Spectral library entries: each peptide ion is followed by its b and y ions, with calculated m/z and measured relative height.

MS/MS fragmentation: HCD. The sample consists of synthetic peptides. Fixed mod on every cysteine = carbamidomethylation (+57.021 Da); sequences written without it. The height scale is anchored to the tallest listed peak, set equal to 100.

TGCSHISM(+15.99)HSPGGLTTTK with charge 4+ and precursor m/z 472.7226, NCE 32
(147.113,24) "y1"
(159.076,19) "b2"
(248.160,17) "y2"
(319.107,2) "b3"
(343.141,10) "b9(3+)"
(349.208,13) "y3"
(387.721,61) "y8(2+)"
(431.237,3) "y9(2+)"
(450.256,18) "y4"
(499.767,2) "y10(2+)"
(514.208,7) "b9(2+)"
(523.928,2) "y15(3+)"
(543.198,5) "b5"
(557.724,7) "b10(2+)"
(577.271,11) "y16(3+)"
(596.279,21) "y17(3+)"
(616.801,3) "y12(2+)"
(620.361,10) "y6"
(656.282,3) "b6"
(663.272,8) "b13(2+)"
(673.343,3) "y13(2+)"
(677.383,37) "y7"
(774.436,100) "y8"
(785.388,3) "y15(2+)"
(861.468,13) "y9"
(890.349,3) "b8"

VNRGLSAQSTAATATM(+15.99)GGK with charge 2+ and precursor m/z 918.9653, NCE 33
(147.113,20) "y1"
(204.134,23) "y2"
(261.156,100) "y3"
(408.191,24) "y4"
(509.239,30) "y5"
(578.807,18) "b12(2+)"
(580.276,19) "y6"
(681.324,21) "y7"
(913.485,19) "b9"
(1085.570,32) "b11"
(1156.607,84) "b12"
(1257.655,23) "b13"
(1328.692,32) "b14"
(1429.739,32) "b15"

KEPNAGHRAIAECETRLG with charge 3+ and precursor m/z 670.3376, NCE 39
(189.123,2) "y2"
(258.145,6) "b2"
(345.224,3) "y3"
(355.198,2) "b3"
(446.272,20) "y4"
(575.315,2) "y5"
(638.327,4) "y11(2+)"
(706.857,5) "y12(2+)"
(734.358,2) "b7"
(735.345,23) "y6"
(735.368,23) "y13(2+)"
(770.886,17) "y14(2+)"
(782.370,5) "b14(2+)"
(827.908,26) "y15(2+)"
(864.388,6) "y7"
(876.434,100) "y16(2+)"
(935.425,11) "y8"
(940.955,11) "y17(2+)"
(1048.509,5) "y9"
(1119.546,9) "y10"

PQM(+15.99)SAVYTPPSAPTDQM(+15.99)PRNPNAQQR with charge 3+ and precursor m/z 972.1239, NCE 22
(226.119,11) "b2"
(373.154,10) "b3"
(460.186,5) "b4"
(531.223,15) "b5"
(630.292,27) "b6"
(678.333,10) "y11(2+)"
(793.355,14) "b7"
(834.897,4) "y14(2+)"
(870.416,1) "y15(2+)"
(894.403,28) "b8"
(962.458,6) "y17(2+)"
(1010.984,100) "y18(2+)"
(1061.508,30) "y19(2+)"
(1143.040,37) "y20(2+)"
(1192.574,17) "y21(2+)"
(1228.093,4) "y22(2+)"
(1246.577,2) "b12"
(1271.609,6) "y23(2+)"
(1345.126,7) "y24(2+)"
(1559.705,2) "b15"

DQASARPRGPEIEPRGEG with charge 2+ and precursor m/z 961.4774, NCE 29
(244.093,2) "b2"
(515.257,62) "y5"
(629.300,7) "b6"
(704.352,4) "b13(2+)"
(725.381,2) "y13(2+)"
(757.384,10) "y7"
(760.900,2) "y14(2+)"
(830.929,10) "b15(2+)"
(839.935,2) "y16(2+)"
(859.440,13) "b16(2+)"
(882.454,4) "b8"
(886.427,5) "y8"
(903.964,100) "y17(2+)"
(923.961,49) "b17(2+)"
(939.476,4) "b9"
(983.479,3) "y9"
(1040.501,5) "y10"
(1165.571,6) "b11"
(1293.655,2) "y12"
(1407.698,8) "b13"

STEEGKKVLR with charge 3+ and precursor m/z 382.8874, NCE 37
(175.119,100) "y1"
(189.087,7) "b2"
(288.203,29) "y2"
(322.234,6) "y5(2+)"
(350.745,5) "y6(2+)"
(387.271,47) "y3"
(415.266,3) "y7(2+)"
(479.788,9) "y8(2+)"
(515.366,58) "y4"
(643.461,8) "y5"
(700.483,26) "y6"
(829.525,20) "y7"

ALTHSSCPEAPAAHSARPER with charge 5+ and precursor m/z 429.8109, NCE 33
(175.119,24) "y1"
(185.128,8) "b2"
(279.161,2) "y4(2+)"
(284.819,6) "y7(3+)"
(314.680,2) "y5(2+)"
(332.177,2) "y9(3+)"
(358.196,13) "y6(2+)"
(364.528,40) "y10(3+)"
(388.207,5) "y11(3+)"
(423.235,4) "b4"
(426.725,17) "y7(2+)"
(462.244,18) "y8(2+)"
(463.573,6) "y13(3+)"
(497.762,36) "y9(2+)"
(510.267,4) "b5"
(546.289,100) "y10(2+)"
(557.315,4) "y4"
(581.807,55) "y11(2+)"
(597.299,6) "b6"
(628.353,4) "y5"
(646.329,26) "y12(2+)"
(694.855,5) "y13(2+)"
(715.385,5) "y6"
(757.330,5) "b7"

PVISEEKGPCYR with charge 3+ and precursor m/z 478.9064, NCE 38
(175.119,24) "y1"
(197.128,47) "b2"
(298.136,9) "y4(2+)"
(310.213,5) "b3"
(338.182,6) "y2"
(390.695,11) "y6(2+)"
(455.216,9) "y7(2+)"
(498.213,10) "y3"
(519.737,4) "y8(2+)"
(563.253,21) "y9(2+)"
(595.266,34) "y4"
(619.795,6) "y10(2+)"
(652.287,100) "y5"
(669.330,7) "y11(2+)"
(780.382,27) "y6"
(909.425,20) "y7"
(1038.467,10) "y8"
(1125.499,19) "y9"